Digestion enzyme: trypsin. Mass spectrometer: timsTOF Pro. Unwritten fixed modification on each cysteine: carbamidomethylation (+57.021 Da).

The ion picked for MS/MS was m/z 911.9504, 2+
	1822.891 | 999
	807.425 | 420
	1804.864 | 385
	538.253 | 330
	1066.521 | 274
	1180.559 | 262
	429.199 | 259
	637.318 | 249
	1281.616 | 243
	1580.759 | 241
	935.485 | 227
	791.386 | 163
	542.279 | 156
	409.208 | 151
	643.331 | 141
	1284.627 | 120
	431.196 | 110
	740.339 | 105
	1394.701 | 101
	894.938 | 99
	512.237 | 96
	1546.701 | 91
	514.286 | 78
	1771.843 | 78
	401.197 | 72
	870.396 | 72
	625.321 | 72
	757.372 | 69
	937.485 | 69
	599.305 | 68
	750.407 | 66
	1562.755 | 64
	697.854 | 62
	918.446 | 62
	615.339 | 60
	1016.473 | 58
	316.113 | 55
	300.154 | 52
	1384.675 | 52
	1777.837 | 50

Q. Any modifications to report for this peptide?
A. No.

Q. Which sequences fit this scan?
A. LEGELTNMQGLVEDFK (high)

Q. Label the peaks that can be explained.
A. 1822.891 -> precursor | 807.425 -> y7 | 538.253 -> y4 | 1066.521 -> y9 | 1180.559 -> y10 | 429.199 -> b4 | 637.318 -> y5 | 1281.616 -> y11 | 1580.759 -> y14 | 935.485 -> y8 | 542.279 -> b5 | 409.208 -> y3 | 643.331 -> b6 | 740.339 -> b7-NH3 | 1394.701 -> y12 | 514.286 -> a5 | 870.396 -> b8-H2O | 625.321 -> b6-H2O | 757.372 -> b7 | 750.407 -> y6 | 1562.755 -> y14-H2O | 697.854 -> y12++ | 615.339 -> a6 | 1016.473 -> b9 | 316.113 -> int(EGE) | 300.154 -> b3